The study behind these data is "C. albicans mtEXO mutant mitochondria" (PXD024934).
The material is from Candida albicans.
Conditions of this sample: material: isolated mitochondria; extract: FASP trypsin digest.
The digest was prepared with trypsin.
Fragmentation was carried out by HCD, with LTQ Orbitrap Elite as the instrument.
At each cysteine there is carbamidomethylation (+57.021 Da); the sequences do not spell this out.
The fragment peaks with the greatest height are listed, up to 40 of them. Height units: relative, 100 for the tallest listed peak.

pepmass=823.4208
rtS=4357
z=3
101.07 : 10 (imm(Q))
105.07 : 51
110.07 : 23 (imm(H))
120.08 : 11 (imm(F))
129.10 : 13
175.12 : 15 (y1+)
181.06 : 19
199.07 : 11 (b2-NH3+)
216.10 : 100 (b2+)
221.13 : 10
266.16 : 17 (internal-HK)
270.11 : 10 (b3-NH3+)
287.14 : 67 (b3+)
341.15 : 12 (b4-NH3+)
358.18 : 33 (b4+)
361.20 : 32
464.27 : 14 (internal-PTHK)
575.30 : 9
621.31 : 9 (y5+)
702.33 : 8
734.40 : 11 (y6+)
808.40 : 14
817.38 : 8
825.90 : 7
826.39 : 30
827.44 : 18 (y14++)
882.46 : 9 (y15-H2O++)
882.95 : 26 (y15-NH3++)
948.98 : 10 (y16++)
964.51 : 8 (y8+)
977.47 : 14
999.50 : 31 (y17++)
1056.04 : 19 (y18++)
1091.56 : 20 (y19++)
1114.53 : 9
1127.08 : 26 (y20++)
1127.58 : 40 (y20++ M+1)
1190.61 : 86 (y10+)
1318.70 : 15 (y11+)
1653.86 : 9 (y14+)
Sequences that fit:
- SQAAITDQPTHKPEMVLNNFAR (99%)
Chemical formula: C106H170N32O34S
Monoisotopic mass: 2467.2278 Da
Error: +5.2 ppm
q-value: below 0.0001
Protein's organism: Candida albicans
Neutral mass: 2467.241 Da
Stretches of unproven order: S1-Q2, D7-Q8, P9-H11, P13-E14, M15-V16, N18-A21